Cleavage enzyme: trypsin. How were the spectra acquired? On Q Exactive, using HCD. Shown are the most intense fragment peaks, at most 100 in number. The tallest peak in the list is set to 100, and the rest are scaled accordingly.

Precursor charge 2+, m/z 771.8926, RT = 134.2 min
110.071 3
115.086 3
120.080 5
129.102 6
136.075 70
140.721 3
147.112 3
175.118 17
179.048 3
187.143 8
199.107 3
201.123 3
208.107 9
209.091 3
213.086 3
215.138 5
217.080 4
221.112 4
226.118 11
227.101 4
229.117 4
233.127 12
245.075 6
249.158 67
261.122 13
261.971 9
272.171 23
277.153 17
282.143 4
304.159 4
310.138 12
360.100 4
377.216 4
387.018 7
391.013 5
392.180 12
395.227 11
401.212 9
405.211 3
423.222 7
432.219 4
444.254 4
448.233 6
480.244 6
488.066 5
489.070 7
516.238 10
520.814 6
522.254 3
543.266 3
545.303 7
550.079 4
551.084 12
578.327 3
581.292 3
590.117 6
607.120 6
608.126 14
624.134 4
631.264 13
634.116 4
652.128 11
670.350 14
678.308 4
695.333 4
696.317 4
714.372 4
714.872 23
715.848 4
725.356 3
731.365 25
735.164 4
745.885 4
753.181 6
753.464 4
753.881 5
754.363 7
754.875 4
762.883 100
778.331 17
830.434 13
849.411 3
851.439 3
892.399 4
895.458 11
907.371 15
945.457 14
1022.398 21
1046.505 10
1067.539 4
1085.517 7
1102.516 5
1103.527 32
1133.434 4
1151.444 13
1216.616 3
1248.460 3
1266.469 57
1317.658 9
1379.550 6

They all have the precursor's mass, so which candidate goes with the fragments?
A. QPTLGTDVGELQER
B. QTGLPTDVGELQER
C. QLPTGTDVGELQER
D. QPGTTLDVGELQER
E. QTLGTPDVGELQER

Choice A (QPTLGTDVGELQER).

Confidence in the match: almost certain
Interpreted peaks: 175.118 -> y(1) +R | 304.159 -> y(2) +E | 432.219 -> y(3) +Q | 545.303 -> y(4) +L | 731.365 -> y(6) +GE | 830.434 -> y(7) +V | 945.457 -> y(8) +D | 1046.505 -> y(9) +T | 1103.527 -> y(10) +G | 1216.616 -> y(11) +L | 1317.658 -> y(12) +T | 226.118 -> b(2) +QP | 1085.517 -> y(10)-H2O | 543.266 -> y(10)-H2O 2+ | 208.107 -> b(2)-H2O | 209.091 -> b(2)-NH3 | 310.138 -> b(3)-NH3 | 423.222 -> b(4)-NH3 | 480.244 -> b(5)-NH3 | 581.292 -> b(6)-NH3 | 695.333 -> b(7)-H2O | 696.317 -> b(7)-NH3 | 762.883 -> prec-H2O 2+